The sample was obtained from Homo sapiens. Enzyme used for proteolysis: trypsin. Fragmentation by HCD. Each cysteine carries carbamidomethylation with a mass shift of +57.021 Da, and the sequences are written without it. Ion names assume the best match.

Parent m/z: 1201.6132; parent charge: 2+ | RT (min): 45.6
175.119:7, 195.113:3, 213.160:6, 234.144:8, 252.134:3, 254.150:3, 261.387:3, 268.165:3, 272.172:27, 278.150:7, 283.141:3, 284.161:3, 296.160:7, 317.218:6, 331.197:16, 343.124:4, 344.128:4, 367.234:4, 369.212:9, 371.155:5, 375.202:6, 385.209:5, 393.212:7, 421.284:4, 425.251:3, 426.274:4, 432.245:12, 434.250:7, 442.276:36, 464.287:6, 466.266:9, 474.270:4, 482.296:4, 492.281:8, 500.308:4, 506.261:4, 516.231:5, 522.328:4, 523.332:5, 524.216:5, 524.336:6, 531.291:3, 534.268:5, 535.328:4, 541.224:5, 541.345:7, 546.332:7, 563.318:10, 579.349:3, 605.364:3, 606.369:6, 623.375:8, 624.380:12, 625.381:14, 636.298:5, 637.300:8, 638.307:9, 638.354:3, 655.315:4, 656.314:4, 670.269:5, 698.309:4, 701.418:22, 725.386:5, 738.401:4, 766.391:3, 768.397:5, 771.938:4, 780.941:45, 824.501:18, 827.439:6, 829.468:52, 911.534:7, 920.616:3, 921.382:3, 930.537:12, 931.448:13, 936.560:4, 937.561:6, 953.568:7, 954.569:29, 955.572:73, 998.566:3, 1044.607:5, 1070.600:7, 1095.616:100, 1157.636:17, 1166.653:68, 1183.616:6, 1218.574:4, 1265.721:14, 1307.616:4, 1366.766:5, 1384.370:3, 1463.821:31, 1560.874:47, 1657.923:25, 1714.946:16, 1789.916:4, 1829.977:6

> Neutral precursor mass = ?
Taking the proton mass 1.00728 off the m/z and then multiplying by 2 gives 2401.212 Da.

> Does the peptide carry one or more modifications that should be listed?
Yes, it carries deamidation on N7.

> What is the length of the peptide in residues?
Its length is 25 residues.

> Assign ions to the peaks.
mz,ion
175.119,y1
442.276,y4
541.345,y5
824.501,y8
911.534,y9
998.566,y10
1095.616,y11
1166.653,y12
1265.721,y13
1366.766,y14
1463.821,y15
1560.874,y16
780.941,y16²⁺
1657.923,y17
829.468,y17²⁺
1714.946,y18
1829.977,y19
516.231,b5
1307.616,b14
425.251,y4-NH3
771.938,y16-H2O²⁺
670.269,b7-H2O
1218.574,b13-H2O
195.113,int. PP
252.134,int. GPP
268.165,int. VAP
278.150,int. PPT-H2O
284.161,int. PSV
296.160,int. PPT
367.234,int. VPVA
369.212,int. PTVA
393.212,int. PPPT
466.266,int. PPTVA
492.281,int. PPPTV
563.318,int. PPPTVA
579.349,int. PSVVPV

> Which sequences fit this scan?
{"LSEGEGN[+0.9840]GPPPTVAPSSPSVVPVAR": "99%"}

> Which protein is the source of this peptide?
TBC1 domain family member 2B (TBC1D2B, Q9UPU7), residues 457 to 481.

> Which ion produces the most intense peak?
Peak m/z 1095.616 -> y11: the last 11 residues (PSSPSVVPVAR), charge 1+.

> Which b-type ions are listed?
b5 and b14.

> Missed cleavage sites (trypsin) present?
Count: 0.